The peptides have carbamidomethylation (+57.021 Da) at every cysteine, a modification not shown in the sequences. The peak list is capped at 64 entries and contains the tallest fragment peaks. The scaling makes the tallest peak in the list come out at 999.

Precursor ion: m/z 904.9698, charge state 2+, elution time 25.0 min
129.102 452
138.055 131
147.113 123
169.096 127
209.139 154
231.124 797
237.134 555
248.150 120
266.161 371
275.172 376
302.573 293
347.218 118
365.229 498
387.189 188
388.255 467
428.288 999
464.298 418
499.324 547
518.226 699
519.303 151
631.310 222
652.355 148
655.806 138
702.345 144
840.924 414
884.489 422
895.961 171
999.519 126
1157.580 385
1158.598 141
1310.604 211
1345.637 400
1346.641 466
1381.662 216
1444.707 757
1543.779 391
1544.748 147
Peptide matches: {"KHVVGMTGDGVNDAPALK": "99%"}
Mods: none
Formula: C77H129N23O25S
Mass error: -0.0 ppm
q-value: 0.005
Observed mass: 1807.925 Da
Termini: one end was not made by the enzyme
Order taken from the database: G5-M6, T7-G8, G10-D13, P15-L17
Assignments: 147.113 (y1 +K), 428.288 (y4 +PAL), 499.324 (y5 +A), 884.489 (y9), 999.519 (y10 +D), 1157.580 (y12 +TG), 1345.637 (y14 +GM), 1444.707 (y15 +V), 1543.779 (y16 +V), 840.924 (y17^2+ +H), 266.161 (b2 +KH), 365.229 (b3 +V), 464.298 (b4 +V), 652.355 (b6 +GM), 1310.604 (b13), 655.806 (b13^2+), 1381.662 (b14 +A), 129.102 (y1-18), 248.150 (b2-18), 347.218 (b3-18), 895.961 (p-18^2+), 169.096 (internal AP), 209.139 (internal HV-28), 237.134 (internal HV), 1346.641 (y14 isotope)

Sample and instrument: Conditions of this sample: organism: Frankia alni; strain: ACN14a. The sample was digested using trypsin. Measurements were performed with Q Exactive HF as the instrument.